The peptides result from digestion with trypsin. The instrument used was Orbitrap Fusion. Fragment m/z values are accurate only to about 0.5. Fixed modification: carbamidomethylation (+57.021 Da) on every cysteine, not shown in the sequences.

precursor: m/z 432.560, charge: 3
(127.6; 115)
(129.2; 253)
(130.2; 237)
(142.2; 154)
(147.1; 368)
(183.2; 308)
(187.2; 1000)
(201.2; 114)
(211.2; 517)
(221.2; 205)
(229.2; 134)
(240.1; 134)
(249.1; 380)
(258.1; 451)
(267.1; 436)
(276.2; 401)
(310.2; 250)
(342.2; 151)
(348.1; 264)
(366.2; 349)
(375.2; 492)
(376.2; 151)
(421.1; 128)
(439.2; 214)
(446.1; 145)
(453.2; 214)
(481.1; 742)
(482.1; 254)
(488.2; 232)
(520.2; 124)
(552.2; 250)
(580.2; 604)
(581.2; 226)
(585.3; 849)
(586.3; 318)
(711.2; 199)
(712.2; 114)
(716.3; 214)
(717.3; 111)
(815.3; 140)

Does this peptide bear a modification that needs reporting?
No, none to report.

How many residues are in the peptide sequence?
11 amino acid residues.

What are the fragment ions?
y1 = 147.1, y2 = 276.2, y3 = 375.2, y4 = 488.2, y5 = 585.3, y6 = 716.3, y7 = 815.3, b4 = 481.1, b5 = 580.2, b6 = 711.2, a2 = 187.2, a4 = 453.2, y3+i = 376.2, b4+i = 482.1, b5+i = 581.2, y5+i = 586.3, b6+i = 712.2, y6+i = 717.3

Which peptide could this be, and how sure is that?
#1 DVEHVMPLVEK (high)